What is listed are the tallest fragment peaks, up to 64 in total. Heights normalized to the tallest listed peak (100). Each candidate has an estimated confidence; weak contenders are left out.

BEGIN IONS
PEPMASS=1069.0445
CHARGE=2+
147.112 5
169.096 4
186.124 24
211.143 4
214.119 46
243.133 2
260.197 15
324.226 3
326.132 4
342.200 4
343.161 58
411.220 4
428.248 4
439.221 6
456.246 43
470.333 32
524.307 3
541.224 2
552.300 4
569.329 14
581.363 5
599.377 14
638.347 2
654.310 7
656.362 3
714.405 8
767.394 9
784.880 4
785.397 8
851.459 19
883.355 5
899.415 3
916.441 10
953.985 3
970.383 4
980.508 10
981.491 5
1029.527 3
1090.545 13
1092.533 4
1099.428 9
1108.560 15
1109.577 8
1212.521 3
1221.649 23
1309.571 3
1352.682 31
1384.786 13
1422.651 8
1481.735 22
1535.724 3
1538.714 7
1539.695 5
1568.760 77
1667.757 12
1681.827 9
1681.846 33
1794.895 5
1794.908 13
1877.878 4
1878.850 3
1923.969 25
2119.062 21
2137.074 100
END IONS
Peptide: NVELLSEMIQEHDEPILK - high, 99%
Formula: C93H153N23O32S; Theoretical neutral mass: 2136.0773 Da; Explained intensity: 85%; Bonds covered: 15 of 17; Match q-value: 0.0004; Protein's organism: Nematostella vectensis; Measured neutral mass: 2136.074 Da; Stretches of unproven order: N1-V2, P15-I16
Assigned peaks:
mz,ion
147.112,y1
260.197,y2
470.333,y4
599.377,y5
714.405,y6
851.459,y7
980.508,y8
1108.560,y9
1221.649,y10
1352.682,y11
1481.735,y12
1568.760,y13
784.880,y13^2+
1681.846,y14
1794.908,y15
1923.969,y16
214.119,b2
343.161,b3
456.246,b4
569.329,b5
656.362,b6
785.397,b7
916.441,b8
1029.527,b9
1538.714,b13
1667.757,b14
1877.878,b16
581.363,y5-18
1090.545,y9-18
953.985,y16-17^2+
326.132,b3-17
439.221,b4-17
552.300,b5-17
638.347,b6-18
767.394,b7-18
899.415,b8-17
186.124,a2
428.248,a4
2137.074,prec
211.143,internal-PI
243.133,internal-EL
324.226,internal-PIL
342.200,internal-VEL

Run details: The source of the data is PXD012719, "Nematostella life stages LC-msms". Biological source: Nematostella vectensis. Proteins were digested with trypsin. Spectra were acquired on Q Exactive. The software merged each recognised isotope cluster into one peak at charge 1.